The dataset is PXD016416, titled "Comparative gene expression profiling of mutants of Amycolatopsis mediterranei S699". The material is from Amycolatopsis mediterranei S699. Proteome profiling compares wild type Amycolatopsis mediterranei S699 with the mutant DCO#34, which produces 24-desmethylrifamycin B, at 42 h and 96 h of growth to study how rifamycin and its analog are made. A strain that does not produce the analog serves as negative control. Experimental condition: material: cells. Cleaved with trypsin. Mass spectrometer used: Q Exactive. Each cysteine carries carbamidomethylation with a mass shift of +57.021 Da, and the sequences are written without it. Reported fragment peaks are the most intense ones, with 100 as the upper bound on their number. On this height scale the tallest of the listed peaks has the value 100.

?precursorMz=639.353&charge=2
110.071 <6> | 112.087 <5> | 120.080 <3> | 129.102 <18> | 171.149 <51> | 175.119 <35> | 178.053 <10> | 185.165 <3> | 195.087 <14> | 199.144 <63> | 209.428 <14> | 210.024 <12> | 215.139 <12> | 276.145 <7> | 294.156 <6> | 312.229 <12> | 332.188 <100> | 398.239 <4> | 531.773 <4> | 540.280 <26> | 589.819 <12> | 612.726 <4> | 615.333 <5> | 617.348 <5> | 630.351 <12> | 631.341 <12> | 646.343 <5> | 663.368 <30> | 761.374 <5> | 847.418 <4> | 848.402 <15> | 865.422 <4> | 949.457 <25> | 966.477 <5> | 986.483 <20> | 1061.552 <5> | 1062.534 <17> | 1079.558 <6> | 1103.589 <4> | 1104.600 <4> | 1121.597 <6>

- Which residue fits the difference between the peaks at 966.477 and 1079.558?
  The gap equals 113.081 and corresponds to leucine or isoleucine (L/I), which has a residue mass of 113.084.

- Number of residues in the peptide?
  Number of residues: 11.

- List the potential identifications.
  VVITSDGQFRR (almost certain)

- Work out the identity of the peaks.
  112.087 -> imm R-NH3, 120.080 -> imm F, 171.149 -> a2, 175.119 -> y1, 199.144 -> b2, 215.139 -> internal IT, 312.229 -> b3, 332.188 -> y5++, 531.773 -> y9-NH3++, 540.280 -> y9++, 589.819 -> y10++, 615.333 -> b6, 630.351 -> parent-H2O++, 646.343 -> y5-NH3, 663.368 -> y5, 761.374 -> y6-NH3, 847.418 -> y7-H2O, 848.402 -> y7-NH3, 865.422 -> y7, 949.457 -> y8-NH3, 966.477 -> y8, 1061.552 -> y9-H2O, 1062.534 -> y9-NH3, 1079.558 -> y9, 1103.589 -> b10, 1104.600 -> b10 isotope

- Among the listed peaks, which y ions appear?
  y1, y5, y7, y8, y9 and y10.

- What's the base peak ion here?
  The signal at m/z 332.188 corresponds to y5++, namely the last 5 residues (GQFRR), charge 2+.

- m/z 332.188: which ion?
  The peak at m/z 332.188 is y5++: the last 5 residues (GQFRR), charge 2+.